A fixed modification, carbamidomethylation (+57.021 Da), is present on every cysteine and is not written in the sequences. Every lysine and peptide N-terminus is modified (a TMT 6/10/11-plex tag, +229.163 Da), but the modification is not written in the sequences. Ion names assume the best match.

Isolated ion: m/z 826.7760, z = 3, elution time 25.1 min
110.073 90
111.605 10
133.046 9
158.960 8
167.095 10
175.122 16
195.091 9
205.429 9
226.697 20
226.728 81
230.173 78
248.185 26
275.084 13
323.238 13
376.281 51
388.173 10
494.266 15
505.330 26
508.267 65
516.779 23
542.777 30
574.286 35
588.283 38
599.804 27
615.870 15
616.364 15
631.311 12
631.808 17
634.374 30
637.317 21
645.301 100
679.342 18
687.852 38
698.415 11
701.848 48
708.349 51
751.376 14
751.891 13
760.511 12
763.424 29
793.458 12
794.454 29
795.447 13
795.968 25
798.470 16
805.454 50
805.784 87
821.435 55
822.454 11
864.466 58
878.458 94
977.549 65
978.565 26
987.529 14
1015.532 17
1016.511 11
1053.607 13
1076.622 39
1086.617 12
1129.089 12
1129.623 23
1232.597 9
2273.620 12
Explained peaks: 645.301 (b9++), 878.458 (b6+), 110.073 (Imm-H), 230.173 (whole tag), 977.549 (y6+), 508.267 (b2+), 864.466 (y5+), 821.435 (b5+), 708.349 (b4+), 376.281 (y1+), 701.848 (b10++), 1076.622 (y7+), 588.283 (b8++), 634.374 (y3+), 763.424 (y4+), 505.330 (y2+), 978.565 (y6+ M+1), 637.317 (b3+), 1015.532 (b7+), 616.364 (y3-H2O+), 751.376 (b11++), 987.529 (a7+), 275.084 (internal CN), 751.891 (b11++ M+1), 167.095 (internal GH-CO), 388.173 (internal CNI), 195.091 (internal GH), 133.046 (Imm-C(cam))
Matches:
1) YDEAIGHCNIVLTEEEK (99%)
Elemental formula: C102[13C]8H174N24[15N]2O36S | Monoisotopic mass: 2477.2514 Da

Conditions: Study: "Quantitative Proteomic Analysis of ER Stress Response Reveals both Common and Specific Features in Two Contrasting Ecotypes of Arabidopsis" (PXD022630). Species: Arabidopsis thaliana. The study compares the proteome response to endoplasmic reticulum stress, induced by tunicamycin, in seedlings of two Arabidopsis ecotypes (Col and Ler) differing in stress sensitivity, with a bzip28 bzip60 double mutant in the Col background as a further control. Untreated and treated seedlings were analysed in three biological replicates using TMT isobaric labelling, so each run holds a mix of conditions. Conditions of this sample: material: whole seedlings. Peptides were generated by digestion with trypsin. Run on Q Exactive, fragmented with HCD.